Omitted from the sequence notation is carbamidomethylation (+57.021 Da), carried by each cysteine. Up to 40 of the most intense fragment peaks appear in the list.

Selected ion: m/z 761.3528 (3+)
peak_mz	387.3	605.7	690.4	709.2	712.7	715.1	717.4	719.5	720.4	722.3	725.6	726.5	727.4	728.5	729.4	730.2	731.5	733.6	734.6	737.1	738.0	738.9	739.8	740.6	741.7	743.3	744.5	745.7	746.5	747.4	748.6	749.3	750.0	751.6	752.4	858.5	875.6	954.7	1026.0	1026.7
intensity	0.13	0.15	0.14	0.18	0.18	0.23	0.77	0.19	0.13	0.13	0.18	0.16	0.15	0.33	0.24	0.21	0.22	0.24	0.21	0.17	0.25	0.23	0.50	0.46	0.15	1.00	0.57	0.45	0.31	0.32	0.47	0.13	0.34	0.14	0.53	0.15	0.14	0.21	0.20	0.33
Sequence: unidentified

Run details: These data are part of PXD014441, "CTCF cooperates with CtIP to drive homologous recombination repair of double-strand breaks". organism=Homo sapiens. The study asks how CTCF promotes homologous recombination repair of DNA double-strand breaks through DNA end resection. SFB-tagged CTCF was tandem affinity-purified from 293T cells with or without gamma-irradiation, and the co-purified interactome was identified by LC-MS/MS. Transient SFB-CTCF in 293T cells, ±γ-irradiation; streptavidin then S-protein tandem affinity purification, SDS-PAGE, in-gel trypsin digestion; EASY-nLC 1200 nanoLC with PepMap C18 trap and column, Orbitrap Fusion Lumos. Conditions of this sample: strain: HEK293T; material: cells; genotype: transient expression of SFB-tagged CTCF; treatment: untreated; dose: 0 Gy; extract: SFB tandem affinity pull-down (streptavidin, S-protein), in-gel trypsin digest. Peptides were produced with trypsin as the protease. Fragmentation by CID; spectra measured on Orbitrap Fusion Lumos. The fragment scans are low resolution (about ±0.5 m/z).